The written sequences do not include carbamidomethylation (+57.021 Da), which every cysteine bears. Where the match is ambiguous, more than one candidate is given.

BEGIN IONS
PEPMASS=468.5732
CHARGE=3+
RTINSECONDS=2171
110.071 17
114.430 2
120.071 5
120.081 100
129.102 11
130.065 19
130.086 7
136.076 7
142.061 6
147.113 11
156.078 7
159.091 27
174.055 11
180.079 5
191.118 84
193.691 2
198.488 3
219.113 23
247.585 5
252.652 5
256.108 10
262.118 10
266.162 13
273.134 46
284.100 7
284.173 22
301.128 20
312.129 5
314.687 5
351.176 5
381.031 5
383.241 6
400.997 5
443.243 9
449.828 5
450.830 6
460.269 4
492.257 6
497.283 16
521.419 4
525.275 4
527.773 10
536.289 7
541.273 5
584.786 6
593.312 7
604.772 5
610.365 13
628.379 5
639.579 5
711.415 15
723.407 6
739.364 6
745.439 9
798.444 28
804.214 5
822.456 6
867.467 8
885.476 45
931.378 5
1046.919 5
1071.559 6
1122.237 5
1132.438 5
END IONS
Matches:
* AFNWSSTLNVHK	0.99
Mods: none | Share of listed intensity explained: 73% | Bonds covered: 10 of 11 | Observed mass: 1402.698 Da | Order not fixed by the main ion series: A1-F2
Peak annotations: 110.071: imm(H); 120.081: imm(F); 129.102: y1-H2O; 130.086: y1-NH3; 147.113: y1; 159.091: imm(W); 191.118: a2; 219.113: b2; 262.118: internal FN; 266.162: y2-H2O; 273.134: internal NW-CO; 284.173: y2; 301.128: internal NW; 351.176: internal NVH; 383.241: y3; 443.243: y8^2; 497.283: y4; 527.773: y9-NH3^2; 536.289: y9^2; 584.786: y10-NH3^2; 593.312: y10^2; 610.365: y5; 711.415: y6; 798.444: y7; 867.467: y8-H2O; 885.476: y8; 1071.559: y9

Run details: Sample details: run type: standard. Fragmentation method: HCD. The peptides are synthetic standards.